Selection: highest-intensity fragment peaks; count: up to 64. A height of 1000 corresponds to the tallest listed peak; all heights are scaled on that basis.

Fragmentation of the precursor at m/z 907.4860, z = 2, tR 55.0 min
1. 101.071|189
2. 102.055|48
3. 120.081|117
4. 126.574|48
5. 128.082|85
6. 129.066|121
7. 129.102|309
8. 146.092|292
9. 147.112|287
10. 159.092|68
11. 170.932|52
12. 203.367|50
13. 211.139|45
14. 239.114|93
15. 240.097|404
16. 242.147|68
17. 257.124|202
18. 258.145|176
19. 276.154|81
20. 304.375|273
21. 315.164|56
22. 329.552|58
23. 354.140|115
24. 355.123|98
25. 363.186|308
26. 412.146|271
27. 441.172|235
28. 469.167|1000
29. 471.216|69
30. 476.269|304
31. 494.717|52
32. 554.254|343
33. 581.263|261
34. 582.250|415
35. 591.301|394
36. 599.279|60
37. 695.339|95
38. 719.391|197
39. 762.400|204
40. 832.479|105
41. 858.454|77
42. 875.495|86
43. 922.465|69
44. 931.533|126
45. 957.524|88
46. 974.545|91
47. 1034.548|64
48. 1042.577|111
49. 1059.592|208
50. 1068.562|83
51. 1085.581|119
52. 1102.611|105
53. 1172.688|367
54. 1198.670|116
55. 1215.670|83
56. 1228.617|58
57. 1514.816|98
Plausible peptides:
#1 QQDGGIIQVLK(+43.01)DLSEK (0.90)
Calculated monoisotopic mass: 1812.9581 Da; Backbone bonds with an ion: 11 of 15; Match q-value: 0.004; Protein: Uncharacterized protein (PCOR1329_LOCUS42685, A0ABN9TVJ8); Position in protein: 91-106; Order not shown by the fragments: D3-I6
Peaks accounted for:
y1 +K 147.112
y2 +E 276.154
y3 +S 363.186
y4 +L 476.269
y5 +D 591.301
y6 +K(+43.01) 762.400
y7 +L 875.495
y8 +V 974.545
y9 +Q 1102.611
b2 +QQ 257.124
b6 599.279
y1-H2O 129.102
y2-H2O 258.145
y7-NH3 858.454
y8-NH3 957.524
y9-NH3 1085.581
y10-NH3 1198.670
b2-H2O 239.114
b2-NH3 240.097
b3-H2O 354.140
b3-NH3 355.123
b4-NH3 412.146
b5-NH3 469.167
b6-H2O 581.263
b6-NH3 582.250
b7-NH3 695.339
b9-NH3 922.465
b10-H2O 1034.548
a1 101.071
internal IQ 242.147
Imm-E 102.055

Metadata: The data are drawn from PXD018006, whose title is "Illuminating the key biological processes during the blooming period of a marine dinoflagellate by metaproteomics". The biological source of the sample is Prorocentrum donghaiense. The sample: material: cells (field phytoplankton); setting: coastal sea, dinoflagellate bloom area; extract: tryptic peptides, high-pH reversed-phase fraction. Enzyme used for proteolysis: trypsin. Instrument = Q Exactive HF; fragmentation = HCD.